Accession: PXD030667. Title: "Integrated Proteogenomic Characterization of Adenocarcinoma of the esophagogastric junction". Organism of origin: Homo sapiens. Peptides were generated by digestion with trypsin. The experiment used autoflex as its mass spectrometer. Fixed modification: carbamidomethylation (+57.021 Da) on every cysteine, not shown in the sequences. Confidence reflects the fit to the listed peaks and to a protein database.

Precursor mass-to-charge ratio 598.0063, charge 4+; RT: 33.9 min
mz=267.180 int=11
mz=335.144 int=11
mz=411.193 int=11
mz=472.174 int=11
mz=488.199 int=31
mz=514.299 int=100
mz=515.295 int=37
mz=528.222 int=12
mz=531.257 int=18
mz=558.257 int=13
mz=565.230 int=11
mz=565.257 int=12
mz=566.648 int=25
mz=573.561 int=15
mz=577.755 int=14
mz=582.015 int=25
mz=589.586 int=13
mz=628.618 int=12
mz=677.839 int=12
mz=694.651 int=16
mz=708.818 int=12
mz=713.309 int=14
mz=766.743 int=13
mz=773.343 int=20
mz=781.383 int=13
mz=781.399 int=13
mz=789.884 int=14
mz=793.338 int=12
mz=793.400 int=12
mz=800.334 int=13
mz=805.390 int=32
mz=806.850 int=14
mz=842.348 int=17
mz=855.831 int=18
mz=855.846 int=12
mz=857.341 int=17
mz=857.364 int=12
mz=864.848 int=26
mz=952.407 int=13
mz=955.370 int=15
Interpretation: DKEDPQEMPHS(ph)PLGSM(ox)PEIR 0.90
Mods: phosphorylation on S11 and oxidation on M16; Precursor mass error: -6.9 ppm; Protein: Sp110 nuclear body protein (SP110, Q9HB58); Location: 234-253; Measured neutral mass: 2387.996 Da
Peaks accounted for: {"514.299": "y4", "805.390": "y7", "708.818": "y12²⁺", "488.199": "b4", "713.309": "b6", "842.348": "b7", "864.848": "b15²⁺", "789.884": "y14-H3PO4²⁺", "955.370": "b8-H2O", "855.846": "b15-H2O²⁺"}